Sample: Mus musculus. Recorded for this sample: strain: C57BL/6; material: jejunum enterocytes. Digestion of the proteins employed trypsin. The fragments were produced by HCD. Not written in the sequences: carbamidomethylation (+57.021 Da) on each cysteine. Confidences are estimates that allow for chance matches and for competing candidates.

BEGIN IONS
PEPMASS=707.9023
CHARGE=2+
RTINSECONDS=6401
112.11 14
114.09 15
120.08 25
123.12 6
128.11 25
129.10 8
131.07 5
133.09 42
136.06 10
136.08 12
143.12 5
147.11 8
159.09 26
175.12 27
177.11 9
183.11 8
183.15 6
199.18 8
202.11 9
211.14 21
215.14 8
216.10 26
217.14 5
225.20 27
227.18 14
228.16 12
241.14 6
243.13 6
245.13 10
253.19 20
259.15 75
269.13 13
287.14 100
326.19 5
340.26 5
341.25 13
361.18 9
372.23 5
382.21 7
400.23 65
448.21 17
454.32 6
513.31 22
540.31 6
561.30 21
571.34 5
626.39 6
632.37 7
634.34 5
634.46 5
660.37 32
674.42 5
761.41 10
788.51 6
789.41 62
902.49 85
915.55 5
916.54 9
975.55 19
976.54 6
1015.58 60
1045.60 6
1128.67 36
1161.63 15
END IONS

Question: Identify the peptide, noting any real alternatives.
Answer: {"[Delta:H(2)C(2)]-LM[Oxidation]LLLEVISGER": "very likely, 85%"}

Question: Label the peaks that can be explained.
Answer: a1 (112.11); y1 (175.12); int LL-CO (199.18); int LE-CO (215.14); int LL (227.18); int LE (243.13); a2 (259.15); b2-H2O (269.13); b2 (287.14); int LLL (340.26); y3 (361.18); a3 (372.23); b3-H2O (382.21); b3 (400.23); y4 (448.21); b4 (513.31); y5 (561.30); b5 (626.39); y6 (660.37); y7 (789.41); y8 (902.49); y9 (1015.58); y10 (1128.67)

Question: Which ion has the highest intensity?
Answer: The m/z 287.14 peak is b2, meaning the first 2 residues (LM), charge 1+.

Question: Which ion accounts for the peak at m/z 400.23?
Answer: m/z 400.23 is due to b3, that is, the first 3 residues (LML), charge 1+.